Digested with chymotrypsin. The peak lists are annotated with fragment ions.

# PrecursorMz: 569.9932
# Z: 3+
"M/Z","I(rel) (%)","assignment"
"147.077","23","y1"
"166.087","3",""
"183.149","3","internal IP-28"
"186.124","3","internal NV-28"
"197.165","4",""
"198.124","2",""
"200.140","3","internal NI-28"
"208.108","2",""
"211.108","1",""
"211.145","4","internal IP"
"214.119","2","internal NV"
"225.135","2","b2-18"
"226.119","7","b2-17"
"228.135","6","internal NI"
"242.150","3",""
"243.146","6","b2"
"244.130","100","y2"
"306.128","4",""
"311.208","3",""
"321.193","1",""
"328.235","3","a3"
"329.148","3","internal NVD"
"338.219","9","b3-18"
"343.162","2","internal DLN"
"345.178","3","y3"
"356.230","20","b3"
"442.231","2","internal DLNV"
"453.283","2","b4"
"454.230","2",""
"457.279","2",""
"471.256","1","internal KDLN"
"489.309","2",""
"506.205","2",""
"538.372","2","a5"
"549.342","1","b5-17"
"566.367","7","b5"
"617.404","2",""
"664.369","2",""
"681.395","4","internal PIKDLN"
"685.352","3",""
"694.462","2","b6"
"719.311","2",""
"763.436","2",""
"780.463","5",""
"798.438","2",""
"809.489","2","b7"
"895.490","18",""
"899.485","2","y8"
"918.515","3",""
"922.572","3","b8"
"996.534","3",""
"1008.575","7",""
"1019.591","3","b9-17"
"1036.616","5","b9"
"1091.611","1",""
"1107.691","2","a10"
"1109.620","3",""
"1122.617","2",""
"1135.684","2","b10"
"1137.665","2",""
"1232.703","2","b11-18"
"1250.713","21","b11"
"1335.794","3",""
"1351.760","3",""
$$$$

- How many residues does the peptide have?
  15 residues in total.

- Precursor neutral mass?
  1706.958 Da, calculated as (m/z − 1.00728) × 3.

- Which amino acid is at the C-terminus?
  Glutamine, symbol Q.

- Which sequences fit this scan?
  1. KNIPIKDLNVDITPQ, 0.99